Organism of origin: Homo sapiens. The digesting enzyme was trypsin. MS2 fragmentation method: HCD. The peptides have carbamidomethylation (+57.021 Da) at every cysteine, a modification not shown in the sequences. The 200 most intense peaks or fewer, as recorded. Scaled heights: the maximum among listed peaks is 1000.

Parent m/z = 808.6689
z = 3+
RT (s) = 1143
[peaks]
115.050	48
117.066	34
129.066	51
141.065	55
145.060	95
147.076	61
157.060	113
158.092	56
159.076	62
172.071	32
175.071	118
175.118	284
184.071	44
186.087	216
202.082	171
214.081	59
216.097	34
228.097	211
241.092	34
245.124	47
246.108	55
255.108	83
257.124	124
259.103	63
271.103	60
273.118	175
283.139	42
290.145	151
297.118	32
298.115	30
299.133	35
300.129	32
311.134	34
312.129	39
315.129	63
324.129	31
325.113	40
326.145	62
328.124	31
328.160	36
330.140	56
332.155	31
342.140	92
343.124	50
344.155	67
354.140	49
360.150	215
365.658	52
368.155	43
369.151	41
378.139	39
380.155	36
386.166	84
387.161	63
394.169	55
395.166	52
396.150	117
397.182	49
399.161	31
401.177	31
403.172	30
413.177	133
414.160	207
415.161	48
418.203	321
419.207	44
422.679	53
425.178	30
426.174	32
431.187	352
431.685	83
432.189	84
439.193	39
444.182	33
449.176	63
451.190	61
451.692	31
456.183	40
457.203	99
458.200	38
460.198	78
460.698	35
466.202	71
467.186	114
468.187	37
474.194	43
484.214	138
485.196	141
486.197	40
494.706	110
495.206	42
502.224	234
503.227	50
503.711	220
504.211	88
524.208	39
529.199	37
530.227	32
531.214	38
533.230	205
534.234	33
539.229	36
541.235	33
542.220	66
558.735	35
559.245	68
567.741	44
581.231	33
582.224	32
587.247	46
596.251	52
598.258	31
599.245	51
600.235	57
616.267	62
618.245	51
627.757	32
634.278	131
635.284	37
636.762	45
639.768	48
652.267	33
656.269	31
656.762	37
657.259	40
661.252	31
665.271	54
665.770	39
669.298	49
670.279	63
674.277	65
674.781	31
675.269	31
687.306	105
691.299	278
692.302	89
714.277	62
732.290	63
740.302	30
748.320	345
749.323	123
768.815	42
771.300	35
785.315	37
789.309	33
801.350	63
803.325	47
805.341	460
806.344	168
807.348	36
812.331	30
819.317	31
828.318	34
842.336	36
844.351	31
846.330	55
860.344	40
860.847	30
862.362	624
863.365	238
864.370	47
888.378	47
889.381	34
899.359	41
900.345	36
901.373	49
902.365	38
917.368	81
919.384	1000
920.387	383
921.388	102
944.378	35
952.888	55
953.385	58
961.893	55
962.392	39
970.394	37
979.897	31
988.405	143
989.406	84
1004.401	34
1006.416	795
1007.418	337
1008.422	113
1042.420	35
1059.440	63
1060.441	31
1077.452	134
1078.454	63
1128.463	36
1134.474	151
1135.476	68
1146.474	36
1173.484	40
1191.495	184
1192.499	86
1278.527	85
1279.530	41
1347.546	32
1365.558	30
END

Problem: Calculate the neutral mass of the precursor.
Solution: 2422.985 Da, calculated as (m/z − 1.00728) × 3.

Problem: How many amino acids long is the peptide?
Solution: Length: 30 residues.

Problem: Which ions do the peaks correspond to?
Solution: {"175.118": "y1", "290.145": "y2", "418.203": "y3", "533.230": "y4", "634.278": "y5", "691.299": "y6", "748.320": "y7", "805.341": "y8", "403.172": "y8(2+)", "862.362": "y9", "919.384": "y10", "460.198": "y10(2+)", "1006.416": "y11", "503.711": "y11(2+)", "1077.452": "y12", "539.229": "y12(2+)", "1134.474": "y13", "567.741": "y13(2+)", "1191.495": "y14", "596.251": "y14(2+)", "1278.527": "y15", "639.768": "y15(2+)", "1365.558": "y16", "740.302": "y18(2+)", "768.815": "y19(2+)", "812.331": "y20(2+)", "961.893": "y24(2+)", "175.071": "b2", "246.108": "b3", "360.150": "b4", "431.187": "b5", "502.224": "b6", "559.245": "b7", "616.267": "b8", "687.306": "b9", "801.350": "b10", "888.378": "b11", "1059.440": "b14", "1146.474": "b15", "1347.546": "b18", "158.092": "y1-NH3", "273.118": "y2-NH3", "401.177": "y3-NH3", "674.277": "y6-NH3", "365.658": "y7-H2O(2+)", "394.169": "y8-H2O(2+)", "844.351": "y9-H2O", "422.679": "y9-H2O(2+)", "901.373": "y10-H2O", "902.365": "y10-NH3", "451.190": "y10-H2O(2+)", "988.405": "y11-H2O", "494.706": "y11-H2O(2+)", "530.227": "y12-H2O(2+)", "558.735": "y13-H2O(2+)", "1173.484": "y14-H2O", "587.247": "y14-H2O(2+)", "803.325": "y20-H2O(2+)", "860.344": "y21-H2O(2+)", "952.888": "y24-H2O(2+)", "157.060": "b2-H2O", "228.097": "b3-H2O", "342.140": "b4-H2O", "343.124": "b4-NH3", "413.177": "b5-H2O", "414.160": "b5-NH3", "484.214": "b6-H2O", "485.196": "b6-NH3", "541.235": "b7-H2O", "542.220": "b7-NH3", "598.258": "b8-H2O", "599.245": "b8-NH3", "669.298": "b9-H2O", "670.279": "b9-NH3", "1042.420": "b14-NH3", "1128.463": "b15-H2O", "147.076": "a2", "332.155": "a4", "115.050": "internal GG", "117.066": "internal SG-CO", "129.066": "internal AG", "141.065": "internal SA-H2O", "145.060": "internal SG", "159.076": "internal SA", "172.071": "internal GGG", "184.071": "internal NS-H2O", "186.087": "internal AN", "202.082": "internal NS", "216.097": "internal GAS", "241.092": "internal NSG-H2O", "257.124": "internal ANA", "259.103": "internal NSG", "300.129": "internal GGAN", "328.160": "internal ANAA", "330.140": "internal GANS", "344.155": "internal SANA", "415.161": "b5-NH3 iso1", "419.207": "y3 iso1", "432.189": "b5 iso1", "451.692": "y10-H2O(2+) iso1", "460.698": "y10(2+) iso1", "486.197": "b6-NH3 iso1", "495.206": "y11-H2O(2+) iso1", "503.227": "b6 iso1", "504.211": "y11(2+) iso1", "534.234": "y4 iso1", "635.284": "y5 iso1", "692.302": "y6 iso1", "749.323": "y7 iso1", "806.344": "y8 iso1", "807.348": "y8 iso2", "860.847": "y21-H2O(2+) iso1", "863.365": "y9 iso1", "864.370": "y9 iso2", "889.381": "b11 iso1", "920.387": "y10 iso1", "921.388": "y10 iso2", "953.385": "y24-H2O(2+) iso1", "962.392": "y24(2+) iso1", "989.406": "y11-H2O iso1", "1007.418": "y11 iso1", "1008.422": "y11 iso2", "1060.441": "b14 iso1", "1078.454": "y12 iso1", "1135.476": "y13 iso1", "1192.499": "y14 iso1", "1279.530": "y15 iso1"}

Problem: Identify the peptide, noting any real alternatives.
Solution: SSANAAGGANSGGGSSGGASGGGGGTDQDR (very strong)

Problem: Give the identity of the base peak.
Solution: At m/z 919.384: y10, corresponding to the last 10 residues (GGGGGTDQDR), charge 1+.